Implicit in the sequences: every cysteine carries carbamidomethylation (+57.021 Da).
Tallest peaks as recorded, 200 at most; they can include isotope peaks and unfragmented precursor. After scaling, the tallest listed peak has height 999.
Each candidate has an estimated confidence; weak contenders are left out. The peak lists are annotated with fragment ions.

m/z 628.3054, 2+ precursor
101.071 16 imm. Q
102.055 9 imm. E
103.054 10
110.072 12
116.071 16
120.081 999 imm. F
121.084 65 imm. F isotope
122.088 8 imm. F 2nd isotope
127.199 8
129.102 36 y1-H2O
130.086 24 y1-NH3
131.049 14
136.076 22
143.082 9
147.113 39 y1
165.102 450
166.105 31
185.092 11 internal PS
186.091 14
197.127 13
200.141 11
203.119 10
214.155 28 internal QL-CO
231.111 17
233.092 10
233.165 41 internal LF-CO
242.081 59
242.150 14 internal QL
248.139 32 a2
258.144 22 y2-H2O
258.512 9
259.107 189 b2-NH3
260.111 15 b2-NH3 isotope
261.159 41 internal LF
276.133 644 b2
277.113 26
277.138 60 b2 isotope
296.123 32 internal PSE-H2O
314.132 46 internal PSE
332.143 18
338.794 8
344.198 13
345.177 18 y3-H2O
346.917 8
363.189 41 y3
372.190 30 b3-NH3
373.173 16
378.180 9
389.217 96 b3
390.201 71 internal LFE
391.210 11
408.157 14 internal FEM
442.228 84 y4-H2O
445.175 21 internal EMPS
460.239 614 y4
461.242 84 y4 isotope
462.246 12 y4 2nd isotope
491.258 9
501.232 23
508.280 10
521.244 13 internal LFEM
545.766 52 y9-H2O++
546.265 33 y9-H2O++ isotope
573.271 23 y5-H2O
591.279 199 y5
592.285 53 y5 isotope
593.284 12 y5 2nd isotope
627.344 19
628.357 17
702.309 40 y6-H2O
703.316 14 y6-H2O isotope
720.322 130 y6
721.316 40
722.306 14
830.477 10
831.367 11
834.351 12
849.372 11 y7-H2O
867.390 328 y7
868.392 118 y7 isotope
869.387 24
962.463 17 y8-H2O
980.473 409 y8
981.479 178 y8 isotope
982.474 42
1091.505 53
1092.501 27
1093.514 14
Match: FQLFEMPSEK
Chance of being right: 0.99
Modified residues: none | Molecular formula: C58H86N12O17S | Theoretical neutral mass: 1254.5955 Da | Cleavages seen: 7 of 9 | Protein: Acetate kinase (ackA, A0ABN3ZCA5) | Protein's organism: Bacillus atrophaeus

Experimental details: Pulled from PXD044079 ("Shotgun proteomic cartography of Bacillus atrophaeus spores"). Organism(s): Bacillus atrophaeus ATCC 9372. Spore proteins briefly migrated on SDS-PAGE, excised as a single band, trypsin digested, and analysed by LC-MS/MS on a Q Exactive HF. Recorded for this sample: strain: ATCC 9372; material: spores; extract: SDS-PAGE single band, trypsin digest. The sample was digested using trypsin. The instrument used was Q Exactive HF.